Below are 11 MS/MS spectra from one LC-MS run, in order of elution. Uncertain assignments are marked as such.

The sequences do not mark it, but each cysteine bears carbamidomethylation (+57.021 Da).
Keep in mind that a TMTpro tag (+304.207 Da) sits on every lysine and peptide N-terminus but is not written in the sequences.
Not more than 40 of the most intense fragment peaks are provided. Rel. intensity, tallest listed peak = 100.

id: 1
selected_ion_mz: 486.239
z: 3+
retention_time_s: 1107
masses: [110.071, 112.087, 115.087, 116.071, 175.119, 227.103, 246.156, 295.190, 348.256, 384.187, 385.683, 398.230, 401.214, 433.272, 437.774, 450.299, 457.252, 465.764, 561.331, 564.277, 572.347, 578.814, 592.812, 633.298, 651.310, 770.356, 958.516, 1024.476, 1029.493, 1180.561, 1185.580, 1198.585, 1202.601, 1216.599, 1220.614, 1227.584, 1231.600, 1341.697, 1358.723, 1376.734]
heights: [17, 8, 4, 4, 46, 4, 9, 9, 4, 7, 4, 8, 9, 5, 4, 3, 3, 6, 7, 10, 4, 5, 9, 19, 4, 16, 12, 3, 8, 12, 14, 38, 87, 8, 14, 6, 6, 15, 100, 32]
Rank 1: QRHS[+79.9663]YPER
Conf.: 0.95
Modifications: phosphorylation on S4
Calculated monoisotopic mass: 1455.6945 Da
Stretches of unproven order: H3-S4, P6-E7
Assigned peaks: y1 +R at 175.12 | y3 +PE at 401.21 | y4 +Y at 564.28 | b1 +Q at 433.27 | b2²⁺ +R at 295.19 | y3-NH3 at 384.19 | y5-H3PO4 at 633.30 | y6-H3PO4 at 770.36 | y6-H3PO4²⁺ at 385.68 | b2-NH3 at 572.35 | b4-H3PO4²⁺ at 398.23 | b5-H3PO4 at 958.52 | b7-H3PO4²⁺ at 592.81 | imm H at 110.07 | imm R-NH3 at 112.09

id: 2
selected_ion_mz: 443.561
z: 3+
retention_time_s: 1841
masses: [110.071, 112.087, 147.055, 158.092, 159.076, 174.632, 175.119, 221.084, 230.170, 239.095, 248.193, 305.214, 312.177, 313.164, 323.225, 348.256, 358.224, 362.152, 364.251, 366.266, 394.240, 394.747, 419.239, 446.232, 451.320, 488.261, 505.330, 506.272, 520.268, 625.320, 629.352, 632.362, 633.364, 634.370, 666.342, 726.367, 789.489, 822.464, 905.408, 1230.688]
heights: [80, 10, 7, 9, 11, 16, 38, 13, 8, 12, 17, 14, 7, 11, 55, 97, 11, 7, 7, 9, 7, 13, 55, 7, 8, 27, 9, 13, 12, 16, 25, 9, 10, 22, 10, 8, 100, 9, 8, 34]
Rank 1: LSTHS[+79.9663]PFR
Conf.: 0.99
Modifications: phosphorylation on S5
Calculated monoisotopic mass: 1327.6610 Da
Stretches of unproven order: L1-S2, H4-S5, P6-F7
Assigned peaks: y1 +R at 175.12 | y3 +PF at 419.24 | y5²⁺ +HS[+79.9663] at 362.15 | b2 +LS at 505.33 | y1-NH3 at 158.09 | y4-H3PO4 at 488.26 | y5-H3PO4 at 625.32 | y5-H3PO4²⁺ at 313.16 | y6-H3PO4 at 726.37 | imm H at 110.07 | imm R-NH3 at 112.09 | intact tag at 305.21

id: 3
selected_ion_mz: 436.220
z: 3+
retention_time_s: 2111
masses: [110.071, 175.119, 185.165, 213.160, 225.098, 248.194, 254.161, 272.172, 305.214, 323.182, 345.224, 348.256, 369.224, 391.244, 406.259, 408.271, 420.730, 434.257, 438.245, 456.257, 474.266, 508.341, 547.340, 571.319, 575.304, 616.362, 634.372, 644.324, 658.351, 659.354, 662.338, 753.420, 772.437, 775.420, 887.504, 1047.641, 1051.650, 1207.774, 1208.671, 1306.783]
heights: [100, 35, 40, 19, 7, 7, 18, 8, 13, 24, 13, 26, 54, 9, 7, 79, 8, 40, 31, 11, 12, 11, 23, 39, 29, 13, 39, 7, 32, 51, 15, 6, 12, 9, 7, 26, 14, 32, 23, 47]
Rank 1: ELSHS[+79.9663]PPR
Conf.: 0.98
Modifications: phosphorylation on S5
Calculated monoisotopic mass: 1305.6403 Da
Stretches of unproven order: H4-S5
Assigned peaks: y1 +R at 175.12 | y2 +P at 272.17 | y3 +P at 369.22 | y5³⁺ +HS[+79.9663] at 225.10 | b1 +E at 434.26 | b2 +L at 547.34 | b3 +S at 634.37 | y2-H2O at 254.16 | y4-H3PO4 at 438.25 | y5-H3PO4 at 575.30 | y6-H3PO4 at 662.34 | y7-H3PO4 at 775.42 | b3-H2O at 616.36 | b4-H2O at 753.42 | b5-H3PO4²⁺ at 420.73 | a1 at 406.26 | imm H at 110.07 | intact tag at 305.21

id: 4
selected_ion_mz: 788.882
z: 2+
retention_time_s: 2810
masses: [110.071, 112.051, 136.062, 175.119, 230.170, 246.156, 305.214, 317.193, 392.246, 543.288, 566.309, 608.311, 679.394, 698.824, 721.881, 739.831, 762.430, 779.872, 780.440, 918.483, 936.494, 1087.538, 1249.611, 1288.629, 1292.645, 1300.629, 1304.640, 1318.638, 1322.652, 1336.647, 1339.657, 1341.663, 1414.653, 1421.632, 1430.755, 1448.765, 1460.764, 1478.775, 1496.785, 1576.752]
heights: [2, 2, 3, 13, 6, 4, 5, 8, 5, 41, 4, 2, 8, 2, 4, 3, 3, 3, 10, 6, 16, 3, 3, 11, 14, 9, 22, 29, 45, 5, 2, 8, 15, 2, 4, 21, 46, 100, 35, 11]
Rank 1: SSSLTSS[+79.9663]PEAAR
Conf.: 0.90
Not ruled out: SSSLTS[+79.9663]SPEAAR [0.10]
Modifications: phosphorylation on S7
Calculated monoisotopic mass: 1575.7466 Da
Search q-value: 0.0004
Stretches of unproven order: S6-S7, P8-E9
Assigned peaks for the leading candidate: y1 +R at 175.12 | y2 +A at 246.16 | y3 +A at 317.19 | y5 +PE at 543.29 | b1 +S at 392.25 | b3 +SS at 566.31 | b4 +L at 679.39 | b5 +T at 780.44 | y11-H3PO4 at 1087.54 | b5-H2O at 762.43 | b7-H3PO4 at 936.49 | precursor-H2O²⁺ at 779.87 | precursor at 1576.75 | intact tag at 305.21

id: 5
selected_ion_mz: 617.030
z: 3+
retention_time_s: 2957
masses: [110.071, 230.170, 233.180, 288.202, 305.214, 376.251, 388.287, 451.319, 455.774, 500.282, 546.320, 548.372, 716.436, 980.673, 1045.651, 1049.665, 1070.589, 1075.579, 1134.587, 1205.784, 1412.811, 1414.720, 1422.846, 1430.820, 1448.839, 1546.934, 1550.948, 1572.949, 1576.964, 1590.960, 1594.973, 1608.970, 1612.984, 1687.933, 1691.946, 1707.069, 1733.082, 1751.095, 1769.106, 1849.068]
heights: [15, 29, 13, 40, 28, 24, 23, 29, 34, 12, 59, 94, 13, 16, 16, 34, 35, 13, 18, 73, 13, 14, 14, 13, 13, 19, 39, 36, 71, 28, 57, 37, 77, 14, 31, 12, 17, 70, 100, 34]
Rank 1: ATS[+79.9663]PQKPK
Conf.: 0.90
Not ruled out: AT[+79.9663]SPQKPK [0.05]
Modifications: phosphorylation on S3
Calculated monoisotopic mass: 1848.0692 Da
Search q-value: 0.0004
Stretches of unproven order: T2-S3, P4-Q5
Assigned peaks for the leading candidate: y1 +K at 451.32 | y2 +P at 548.37 | y3 +K at 980.67 | y5 +PQ at 1205.78 | b1 +A at 376.25 | b3-H3PO4 at 546.32 | precursor at 1849.07 | intact tag at 305.21

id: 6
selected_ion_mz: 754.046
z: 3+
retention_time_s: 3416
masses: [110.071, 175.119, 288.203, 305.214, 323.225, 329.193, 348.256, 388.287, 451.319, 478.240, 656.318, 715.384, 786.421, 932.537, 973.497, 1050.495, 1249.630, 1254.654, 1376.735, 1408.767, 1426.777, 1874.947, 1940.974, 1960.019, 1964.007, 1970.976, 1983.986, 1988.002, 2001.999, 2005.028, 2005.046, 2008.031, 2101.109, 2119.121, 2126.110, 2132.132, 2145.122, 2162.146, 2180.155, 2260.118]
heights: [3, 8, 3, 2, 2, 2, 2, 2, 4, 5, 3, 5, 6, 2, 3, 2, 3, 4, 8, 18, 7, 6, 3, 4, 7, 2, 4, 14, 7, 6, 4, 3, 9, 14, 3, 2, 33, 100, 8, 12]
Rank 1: EREIQSITDES[+79.9663]RGSIR
Conf.: 0.45
Not ruled out: EREIQSITDESRGS[+79.9663]IR [0.45]
Assigned peaks for the leading candidate: y1 +R at 175.12 | y2 +I at 288.20 | b9 at 1376.74 | y6-H3PO4²⁺ at 329.19 | y7-H3PO4 at 786.42 | b14-H3PO4 at 1874.95 | b15-H3PO4 at 1988.00 | precursor at 2260.12 | intact tag at 305.21

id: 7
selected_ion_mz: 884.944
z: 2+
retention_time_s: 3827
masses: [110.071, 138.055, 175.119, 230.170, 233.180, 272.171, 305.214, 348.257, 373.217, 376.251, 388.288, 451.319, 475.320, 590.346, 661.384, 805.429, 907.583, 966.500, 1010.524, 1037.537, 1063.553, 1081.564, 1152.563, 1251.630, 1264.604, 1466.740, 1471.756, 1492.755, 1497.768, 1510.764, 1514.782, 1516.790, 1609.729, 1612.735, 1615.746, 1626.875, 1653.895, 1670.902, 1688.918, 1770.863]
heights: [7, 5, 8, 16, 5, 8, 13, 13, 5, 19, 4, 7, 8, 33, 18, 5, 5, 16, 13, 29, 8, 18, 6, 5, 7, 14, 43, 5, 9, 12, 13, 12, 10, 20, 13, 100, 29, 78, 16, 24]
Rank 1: AVDAPPS[+79.9663]SVTSTPR
Conf.: 0.30
Not ruled out: AVDAPPSS[+79.9663]VTSTPR [0.30]; AVDAPPSSVTS[+79.9663]TPR [0.30]; AVDAPPSSVT[+79.9663]STPR [0.10]
Assigned peaks for the leading candidate: y1 +R at 175.12 | y2 +P at 272.17 | y3 +T at 373.22 | b1 +A at 376.25 | b2 +V at 475.32 | b3 +D at 590.35 | b4 +A at 661.38 | y10-H3PO4 at 1010.52 | y11-H3PO4 at 1081.56 | a1 at 348.26 | intact tag at 305.21

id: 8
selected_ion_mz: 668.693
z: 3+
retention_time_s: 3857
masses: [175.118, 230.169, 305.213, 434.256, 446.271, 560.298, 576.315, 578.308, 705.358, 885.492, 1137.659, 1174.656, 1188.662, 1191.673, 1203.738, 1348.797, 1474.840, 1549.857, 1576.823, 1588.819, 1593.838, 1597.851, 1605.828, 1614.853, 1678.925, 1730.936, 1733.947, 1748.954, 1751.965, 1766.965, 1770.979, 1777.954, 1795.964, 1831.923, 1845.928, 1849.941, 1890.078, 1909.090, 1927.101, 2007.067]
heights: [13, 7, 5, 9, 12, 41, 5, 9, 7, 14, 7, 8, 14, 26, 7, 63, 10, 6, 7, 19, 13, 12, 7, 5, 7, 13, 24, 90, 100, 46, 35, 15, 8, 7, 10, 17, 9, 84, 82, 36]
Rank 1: EGS[+79.9663]PLKEESLAR
Conf.: 0.80
Not ruled out: EGSPLKEES[+79.9663]LAR [0.10]
Assigned peaks for the leading candidate: y1 +R at 175.12 | y4 +SLA at 446.27 | b1 +E at 434.26 | b3-H3PO4 at 560.30 | intact tag at 305.21

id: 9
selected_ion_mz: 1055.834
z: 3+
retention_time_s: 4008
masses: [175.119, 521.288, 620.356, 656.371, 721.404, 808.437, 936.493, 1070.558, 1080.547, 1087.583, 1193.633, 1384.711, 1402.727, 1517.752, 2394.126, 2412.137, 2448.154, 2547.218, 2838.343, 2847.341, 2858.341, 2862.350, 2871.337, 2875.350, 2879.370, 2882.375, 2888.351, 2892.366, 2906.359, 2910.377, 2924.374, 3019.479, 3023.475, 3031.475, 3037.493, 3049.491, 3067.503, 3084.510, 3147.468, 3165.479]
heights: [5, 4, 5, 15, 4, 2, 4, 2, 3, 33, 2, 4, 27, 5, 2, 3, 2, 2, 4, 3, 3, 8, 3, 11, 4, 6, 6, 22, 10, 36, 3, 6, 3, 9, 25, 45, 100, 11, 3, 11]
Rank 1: SEVTSQSGLS[+79.9663]NSSDSLDSSTRPPSVTR
Conf.: 0.35
Not ruled out: SEVTSQSGLSNSS[+79.9663]DSLDSSTRPPSVTR [0.30]; SEVTSQSGLSNS[+79.9663]SDSLDSSTRPPSVTR [0.25]
Assigned peaks for the leading candidate: y1 +R at 175.12 | y6 at 656.37 | y10 at 1087.58 | y13 +SLD at 1402.73 | y14 +D at 1517.75 | b2 +SE at 521.29 | b3 +V at 620.36 | b4 +T at 721.40 | b5 +S at 808.44 | b6 +Q at 936.49 | b8 +SG at 1080.55 | b9 +L at 1193.63 | y10-NH3 at 1070.56 | y13-H2O at 1384.71 | y24-H3PO4 at 2448.15 | y25-H3PO4 at 2547.22 | b21-H3PO4 at 2412.14 | precursor at 3165.48

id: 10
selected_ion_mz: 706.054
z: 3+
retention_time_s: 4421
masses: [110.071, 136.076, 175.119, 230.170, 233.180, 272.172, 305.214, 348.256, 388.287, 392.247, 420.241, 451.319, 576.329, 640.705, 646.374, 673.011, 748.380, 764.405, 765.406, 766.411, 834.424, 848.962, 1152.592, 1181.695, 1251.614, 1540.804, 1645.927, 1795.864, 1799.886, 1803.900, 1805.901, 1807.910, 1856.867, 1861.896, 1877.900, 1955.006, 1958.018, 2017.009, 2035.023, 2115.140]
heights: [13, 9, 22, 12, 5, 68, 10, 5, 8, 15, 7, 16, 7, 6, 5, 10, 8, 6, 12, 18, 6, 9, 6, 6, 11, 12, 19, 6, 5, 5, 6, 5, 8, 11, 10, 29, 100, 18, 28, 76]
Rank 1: DGVCAQIEKNFAR
Conf.: 0.90
Modifications: only the fixed ones
Calculated monoisotopic mass: 2115.1392 Da
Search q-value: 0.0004
Stretches of unproven order: G2-V3, C4-Q6, I7-A12
Assigned peaks: y1 +R at 175.12 | y7 at 1181.70 | y12²⁺ at 848.96 | b1 +D at 420.24 | b3 +GV at 576.33 | y8-H2O²⁺ at 646.37 | a1 at 392.25 | intact tag at 305.21

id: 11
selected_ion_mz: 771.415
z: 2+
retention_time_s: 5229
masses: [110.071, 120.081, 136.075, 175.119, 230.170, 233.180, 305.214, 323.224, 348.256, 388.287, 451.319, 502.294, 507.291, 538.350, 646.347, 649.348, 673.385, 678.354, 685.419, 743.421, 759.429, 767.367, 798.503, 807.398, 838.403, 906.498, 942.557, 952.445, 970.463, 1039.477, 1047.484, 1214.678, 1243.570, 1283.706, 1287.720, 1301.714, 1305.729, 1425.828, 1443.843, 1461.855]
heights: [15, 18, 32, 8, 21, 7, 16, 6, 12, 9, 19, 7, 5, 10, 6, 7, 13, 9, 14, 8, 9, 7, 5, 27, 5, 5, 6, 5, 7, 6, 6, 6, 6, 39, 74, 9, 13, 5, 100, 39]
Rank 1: GAS[+79.9663]GSIFSK
Conf.: 0.98
Modifications: phosphorylation on S3
Calculated monoisotopic mass: 1540.8148 Da
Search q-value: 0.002
Stretches of unproven order: G1-S3, G4-S5
Assigned peaks: y1 +K at 451.32 | y2 +S at 538.35 | y3 +F at 685.42 | y4 +I at 798.50 | y6 +GS at 942.56 | b3-H3PO4 at 502.29 | b5-H3PO4 at 646.35 | b6-H3PO4 at 759.43 | b7-H3PO4 at 906.50 | imm F at 120.08 | intact tag at 305.21

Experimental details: Derived from Rattus norvegicus. The protease here was trypsin. The mass spectrometer used for acquisition was Q Exactive HF.